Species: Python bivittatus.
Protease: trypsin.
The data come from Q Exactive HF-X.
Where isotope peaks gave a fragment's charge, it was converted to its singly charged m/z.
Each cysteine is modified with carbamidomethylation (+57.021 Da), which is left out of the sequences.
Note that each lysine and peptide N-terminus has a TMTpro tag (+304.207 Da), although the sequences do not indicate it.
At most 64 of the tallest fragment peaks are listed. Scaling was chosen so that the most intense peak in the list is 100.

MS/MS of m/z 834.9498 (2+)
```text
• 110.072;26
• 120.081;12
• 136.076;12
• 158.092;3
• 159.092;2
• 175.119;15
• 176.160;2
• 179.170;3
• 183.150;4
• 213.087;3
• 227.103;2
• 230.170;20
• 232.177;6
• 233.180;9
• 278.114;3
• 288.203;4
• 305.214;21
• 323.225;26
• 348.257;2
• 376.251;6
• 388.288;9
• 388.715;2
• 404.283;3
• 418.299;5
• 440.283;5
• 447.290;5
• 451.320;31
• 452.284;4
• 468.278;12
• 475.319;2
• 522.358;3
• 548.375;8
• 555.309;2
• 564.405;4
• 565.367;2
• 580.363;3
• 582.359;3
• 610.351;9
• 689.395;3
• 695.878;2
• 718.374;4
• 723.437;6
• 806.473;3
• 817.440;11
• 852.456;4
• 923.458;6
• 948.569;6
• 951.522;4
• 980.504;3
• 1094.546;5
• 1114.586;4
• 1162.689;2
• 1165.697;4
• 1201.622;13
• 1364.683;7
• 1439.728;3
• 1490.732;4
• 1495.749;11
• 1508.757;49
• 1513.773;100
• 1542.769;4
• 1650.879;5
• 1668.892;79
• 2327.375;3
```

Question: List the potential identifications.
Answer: {"YSYVYNLSSLR": "almost certain"}

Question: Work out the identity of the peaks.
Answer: 136.076 = immonium Y; 158.092 = y1-NH3; 175.119 = y1; 288.203 = y2; 305.214 = intact tag; 440.283 = a1; 468.278 = b1; 555.309 = b2; 689.395 = y6; 718.374 = b3; 817.440 = b4; 852.456 = y7; 951.522 = y8; 980.504 = b5; 1094.546 = b6; 1114.586 = y9; 1201.622 = y10; 1668.892 = precursor

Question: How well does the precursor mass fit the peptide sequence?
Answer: theoretical_mz=834.9495; error=+0.4 ppm.